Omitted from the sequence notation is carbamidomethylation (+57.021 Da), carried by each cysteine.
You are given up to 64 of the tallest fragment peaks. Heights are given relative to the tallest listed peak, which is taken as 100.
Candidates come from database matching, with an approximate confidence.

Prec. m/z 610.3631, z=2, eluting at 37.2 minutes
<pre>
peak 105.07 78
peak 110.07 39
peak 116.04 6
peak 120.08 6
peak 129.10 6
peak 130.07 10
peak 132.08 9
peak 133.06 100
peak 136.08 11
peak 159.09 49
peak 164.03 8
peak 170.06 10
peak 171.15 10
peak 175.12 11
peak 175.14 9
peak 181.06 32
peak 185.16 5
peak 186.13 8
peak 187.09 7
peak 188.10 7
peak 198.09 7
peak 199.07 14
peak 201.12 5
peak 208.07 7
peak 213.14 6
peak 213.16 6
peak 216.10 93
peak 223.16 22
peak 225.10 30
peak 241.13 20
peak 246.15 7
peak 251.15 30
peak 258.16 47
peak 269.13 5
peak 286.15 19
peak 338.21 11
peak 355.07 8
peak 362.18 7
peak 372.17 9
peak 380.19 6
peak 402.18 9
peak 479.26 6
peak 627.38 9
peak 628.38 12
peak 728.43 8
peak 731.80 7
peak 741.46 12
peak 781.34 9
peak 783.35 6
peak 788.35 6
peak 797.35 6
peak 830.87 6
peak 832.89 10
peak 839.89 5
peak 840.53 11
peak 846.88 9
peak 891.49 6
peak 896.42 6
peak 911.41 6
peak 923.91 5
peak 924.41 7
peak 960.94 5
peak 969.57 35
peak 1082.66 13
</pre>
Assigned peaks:
110.07 imm H
969.57 y9
251.15 b2
223.16 a2
1082.66 y10
741.46 y7
628.38 y6
840.53 y8
175.12 y1
362.18 b3-18
380.19 b3
479.26 b4
Call: HLEVIALTPAR, almost certain, 99%
Modified residues: none
Formula: C55H94N16O15
Precursor mass error: +2.6 ppm
Intensity explained: 21%
Backbone bonds with an ion: 6 of 10
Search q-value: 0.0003
Source protein: Heat-inducible transcription repressor HrcA (hrcA, P9WMK3)
Residues: 137-147
Precursor neutral mass: 1218.712 Da
Residues whose order the peaks leave open: A6-A10

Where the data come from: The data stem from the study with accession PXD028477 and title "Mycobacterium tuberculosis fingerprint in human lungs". Species in the dataset: Homo sapiens and Mycobacterium tuberculosis H37Rv. Sample conditions: material: exhaled breath condensate; extract: total protein, trypsin digest. The digest was prepared with trypsin. The spectra were recorded on Q Exactive HF-X.